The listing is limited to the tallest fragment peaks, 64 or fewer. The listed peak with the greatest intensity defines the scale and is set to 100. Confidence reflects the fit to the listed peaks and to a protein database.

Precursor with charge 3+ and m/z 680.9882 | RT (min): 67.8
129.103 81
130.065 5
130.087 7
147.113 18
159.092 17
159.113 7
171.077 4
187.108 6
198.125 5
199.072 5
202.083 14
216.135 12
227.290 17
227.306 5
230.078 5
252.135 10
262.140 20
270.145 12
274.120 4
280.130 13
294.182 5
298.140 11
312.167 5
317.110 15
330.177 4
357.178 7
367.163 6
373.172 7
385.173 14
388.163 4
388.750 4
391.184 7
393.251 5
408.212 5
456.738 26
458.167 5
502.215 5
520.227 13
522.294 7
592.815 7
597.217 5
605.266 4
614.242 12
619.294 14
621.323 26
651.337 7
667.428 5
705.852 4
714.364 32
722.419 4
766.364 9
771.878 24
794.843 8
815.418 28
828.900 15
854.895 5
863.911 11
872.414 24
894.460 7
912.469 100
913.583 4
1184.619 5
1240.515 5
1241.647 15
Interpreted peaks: y8 (912.47), y1-H2O (129.10), y13^2 (714.36), y7 (815.42), y8^2 (456.74), y12^2 (621.32), y14^2 (771.88), y16^2 (872.41), y2 (262.14), y1 (147.11), immonium W (159.09), y12 (1241.65), y15^2 (828.90), int(SND) (317.11), int(SN) (202.08), b4 (385.17), y5 (619.29), y4 (520.23), b3-H2O (280.13), int(SK) (216.14), a3 (270.15), b6 (614.24), b3 (298.14), int(SV-CO) (159.11), y3 (391.18), int(PPVVEE) (651.34), a4 (357.18), y11^2 (592.82), y8-H2O (894.46), y1-NH3 (130.09), int(PPVVE) (522.29), y3-H2O (373.17), b4-H2O (367.16), int(SV) (187.11), y4-H2O (502.22), b2 (199.07), int(SK-H2O) (198.13), b6-NH3 (597.22), int(PPV) (294.18), y7^2 (408.21), y11 (1184.62), int(PPVV) (393.25), int(ND) (230.08), int(WGGS) (388.16), a2 (171.08), b12-NH3^2 (605.27), y13-NH3^2 (705.85), int(GGSK) (330.18)
Putative peptide: [-17.0265]-QSVSNDWGGSKPPVVEEDK
Probability: 99%
Mods: cyclisation to pyroglutamate on the N-terminus
Molecular formula: C88H133N23O33
Matched intensity: 87%
Cleavages seen: 14 of 18

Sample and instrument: Sample from Arabidopsis thaliana. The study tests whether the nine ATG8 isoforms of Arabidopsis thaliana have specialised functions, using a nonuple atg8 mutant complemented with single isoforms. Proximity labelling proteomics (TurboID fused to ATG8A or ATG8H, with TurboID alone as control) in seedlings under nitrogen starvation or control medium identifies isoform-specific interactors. Proteolysis: trypsin. Peptides were fragmented with HCD and the spectra were recorded on Orbitrap Exploris 480.